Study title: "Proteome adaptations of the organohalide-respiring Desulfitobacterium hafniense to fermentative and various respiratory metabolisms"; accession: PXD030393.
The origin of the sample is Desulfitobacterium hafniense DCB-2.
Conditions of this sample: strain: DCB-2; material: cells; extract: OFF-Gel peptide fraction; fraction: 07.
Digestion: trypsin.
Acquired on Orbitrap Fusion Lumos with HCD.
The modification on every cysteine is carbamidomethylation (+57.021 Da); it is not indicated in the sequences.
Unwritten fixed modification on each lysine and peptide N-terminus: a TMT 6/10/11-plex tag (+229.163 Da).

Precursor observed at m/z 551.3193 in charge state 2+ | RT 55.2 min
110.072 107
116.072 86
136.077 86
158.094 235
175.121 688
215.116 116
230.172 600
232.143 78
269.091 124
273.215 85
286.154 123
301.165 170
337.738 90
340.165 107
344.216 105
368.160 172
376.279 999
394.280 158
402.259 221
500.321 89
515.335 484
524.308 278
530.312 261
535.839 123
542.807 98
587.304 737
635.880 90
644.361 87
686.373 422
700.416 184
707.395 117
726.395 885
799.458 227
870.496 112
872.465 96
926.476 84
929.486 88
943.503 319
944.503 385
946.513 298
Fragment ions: 158.094 y1-NH3+, 175.121 y1+, 215.116 y2-NH3+, 230.172 intact tag, 232.143 y2+, 286.154 y3-NH3+, 344.216 b1+, 515.335 y5+, 542.807 parent-NH3++, 587.304 b3+, 686.373 b4+, 799.458 b5+, 870.496 b6+
Assignment: NQDVLAGR [confident]
Mods: only the fixed ones
Chemical formula: C43[13C]4H81N14[15N]O15
Calculated mass: 1100.6141 Da
Bond coverage: 6 of 7
From protein: CRISPR-associated HD domain protein (Dhaf_2186, B8FSK9)